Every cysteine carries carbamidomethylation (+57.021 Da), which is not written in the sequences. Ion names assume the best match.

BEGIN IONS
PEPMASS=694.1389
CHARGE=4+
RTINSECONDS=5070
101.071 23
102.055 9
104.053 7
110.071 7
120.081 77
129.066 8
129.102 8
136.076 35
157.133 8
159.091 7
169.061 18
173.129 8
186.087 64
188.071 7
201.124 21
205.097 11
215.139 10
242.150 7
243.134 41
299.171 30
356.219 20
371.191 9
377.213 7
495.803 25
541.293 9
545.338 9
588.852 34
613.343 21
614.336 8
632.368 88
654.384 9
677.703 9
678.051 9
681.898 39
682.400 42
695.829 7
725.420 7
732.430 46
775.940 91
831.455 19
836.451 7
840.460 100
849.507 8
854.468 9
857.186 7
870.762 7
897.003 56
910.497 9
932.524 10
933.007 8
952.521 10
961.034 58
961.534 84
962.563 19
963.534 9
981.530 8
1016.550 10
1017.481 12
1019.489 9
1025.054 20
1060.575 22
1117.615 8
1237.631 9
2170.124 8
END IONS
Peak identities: y9^2 at 495.803 | y10^2 at 545.338 | y11^2 at 588.852 | y12^2 at 632.368 | y13^2 at 681.898 | y14^2 at 732.430 | y15^2 at 775.940 | y16^2 at 840.460 | y17^2 at 897.003 | y18^2 at 932.524 | y19^2 at 961.034 | y20^2 at 1025.054 | y21^2 at 1060.575 | b2 at 186.087 | b3 at 299.171 | b5 at 541.293 | b6 at 654.384 | b7 at 725.420 | b9 at 910.497 | b10 at 981.530 | y16-H2O^2 at 831.455 | y19-NH3^2 at 952.521 | y20-NH3^2 at 1016.550 | b2-NH3 at 169.061 | b8-NH3 at 836.451 | b10-H2O at 963.534 | internal GA at 129.066 | internal TV-CO at 173.129 | internal TV at 201.124 | internal LE-CO at 215.139 | internal QL at 242.150 | internal LE at 243.134 | internal LEL at 356.219 | internal QLE at 371.191 | immonium Q at 101.071 | immonium E at 102.055 | immonium H at 110.071 | y13^2 M+1 at 682.400 | y19^2 M+1 at 961.534
Rank 1: GQLELLAQGALESTVSSVGALHALRPR
Conf.: near certain, 99%
PTMs: none
Elemental formula: C120H205N37O38
Theoretical neutral mass: 2772.5246 Da
Error: +0.7 ppm
Explained intensity: 77%
Backbone bonds with an ion: 16 of 26
Neutral mass: 2772.526 Da

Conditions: Organism of origin: Homo sapiens. Sample details: strain: Jurkat; extract: K-GG peptide immunoprecipitation; method: SILAC triple labelling (light/medium/heavy), basic reversed-phase fractionation; fraction: basic reversed-phase fraction 4. Which fragmentation method? HCD.